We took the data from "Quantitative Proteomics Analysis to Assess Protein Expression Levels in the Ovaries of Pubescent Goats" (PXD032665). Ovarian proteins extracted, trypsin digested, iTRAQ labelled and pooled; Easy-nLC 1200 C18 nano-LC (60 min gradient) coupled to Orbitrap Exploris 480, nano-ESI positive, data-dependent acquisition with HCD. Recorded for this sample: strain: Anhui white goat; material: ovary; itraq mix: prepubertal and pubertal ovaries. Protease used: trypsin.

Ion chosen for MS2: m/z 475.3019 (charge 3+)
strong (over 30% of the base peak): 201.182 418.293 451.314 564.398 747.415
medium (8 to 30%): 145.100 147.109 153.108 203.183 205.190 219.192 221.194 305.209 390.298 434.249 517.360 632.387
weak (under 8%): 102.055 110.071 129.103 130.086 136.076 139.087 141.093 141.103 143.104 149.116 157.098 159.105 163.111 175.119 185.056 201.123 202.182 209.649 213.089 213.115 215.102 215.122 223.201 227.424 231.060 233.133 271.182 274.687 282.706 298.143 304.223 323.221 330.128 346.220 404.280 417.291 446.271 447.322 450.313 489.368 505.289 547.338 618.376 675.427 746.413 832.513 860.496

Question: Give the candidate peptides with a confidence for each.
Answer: (itraq8)-LVDDILK(itraq8), probability 0.98

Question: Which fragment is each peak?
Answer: 747.415 b4; 418.293 b1; 451.314 y1; 564.398 y2; 632.387 b3; 517.360 b2; 305.209 whole tag; 390.298 a1; 231.060 int DD; 330.128 int VDD; 860.496 b5; 215.102 int VD; 489.368 a2

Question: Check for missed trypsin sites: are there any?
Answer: None.

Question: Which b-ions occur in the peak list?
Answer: b1, b2, b3, b4 and b5.

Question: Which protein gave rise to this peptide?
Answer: Ras-related protein Rab-12 (A0A8C2SCF7), residues 202 to 208 (not unique: other genes encoding it, 2).

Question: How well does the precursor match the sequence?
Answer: -4.8 ppm, based on a calculated m/z of 475.3042.